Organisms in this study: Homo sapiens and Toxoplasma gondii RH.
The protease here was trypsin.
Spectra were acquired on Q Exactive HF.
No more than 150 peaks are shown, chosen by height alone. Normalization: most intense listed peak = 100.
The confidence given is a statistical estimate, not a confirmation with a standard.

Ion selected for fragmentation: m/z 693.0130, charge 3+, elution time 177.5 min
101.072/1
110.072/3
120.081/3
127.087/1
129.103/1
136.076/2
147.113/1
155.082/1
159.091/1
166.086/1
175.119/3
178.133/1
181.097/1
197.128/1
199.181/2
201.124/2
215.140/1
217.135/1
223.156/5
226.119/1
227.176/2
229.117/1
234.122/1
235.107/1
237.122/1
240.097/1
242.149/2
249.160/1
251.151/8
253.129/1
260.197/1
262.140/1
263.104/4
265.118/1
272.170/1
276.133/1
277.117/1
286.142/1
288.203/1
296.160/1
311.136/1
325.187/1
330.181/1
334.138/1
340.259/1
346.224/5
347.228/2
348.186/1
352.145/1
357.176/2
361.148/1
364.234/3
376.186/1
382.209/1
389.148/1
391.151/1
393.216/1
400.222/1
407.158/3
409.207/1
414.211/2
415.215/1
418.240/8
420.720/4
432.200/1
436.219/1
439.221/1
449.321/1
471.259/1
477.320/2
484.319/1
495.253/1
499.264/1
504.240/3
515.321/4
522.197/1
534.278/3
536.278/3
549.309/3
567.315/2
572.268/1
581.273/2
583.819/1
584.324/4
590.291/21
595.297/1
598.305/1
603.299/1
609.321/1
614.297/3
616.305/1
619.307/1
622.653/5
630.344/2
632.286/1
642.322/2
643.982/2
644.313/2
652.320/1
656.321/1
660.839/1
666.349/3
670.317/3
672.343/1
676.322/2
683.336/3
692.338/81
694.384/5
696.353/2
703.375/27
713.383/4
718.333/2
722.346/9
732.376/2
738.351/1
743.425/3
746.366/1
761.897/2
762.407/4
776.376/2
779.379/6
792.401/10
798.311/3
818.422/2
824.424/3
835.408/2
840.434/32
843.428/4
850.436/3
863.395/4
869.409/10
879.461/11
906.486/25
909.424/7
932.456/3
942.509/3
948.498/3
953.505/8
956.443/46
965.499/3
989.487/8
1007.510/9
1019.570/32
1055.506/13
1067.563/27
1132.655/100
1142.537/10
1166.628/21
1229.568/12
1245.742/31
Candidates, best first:
  FPM(ox)YNEIVNIHLGDGSVR: 99%
Formula: C92H141N25O28S
Calculated monoisotopic mass: 2076.0099 Da
Precursor error: +3.5 ppm
Explained intensity: 23%
Bonds covered: 11 of 17
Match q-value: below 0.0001
Protein match: Vacuolar proton pump subunit B (BN1205_070070, B9PQR4)
Species: Toxoplasma gondii
Observed mass: 2076.017 Da
Residues whose order the peaks leave open: F1-M3, N5-E6, G13-D14, G15-V17
Peaks accounted for:
mz,ion
175.12,y_1+
418.24,y_4+
590.29,y_6+
703.38,y_7+
840.43,y_8+
420.72,y_8++
953.51,y_9+
1067.56,y_10+
534.28,y_10++
1166.63,y_11+
583.82,y_11++
761.90,y_14++
843.43,y_15++
798.31,b_6+
217.14,a_2+
286.14,internal LGD
357.18,internal NEI
364.23,internal IHL
389.15,internal YNE-H2O
407.16,internal YNE
110.07,immonium H
120.08,immonium F
136.08,immonium Y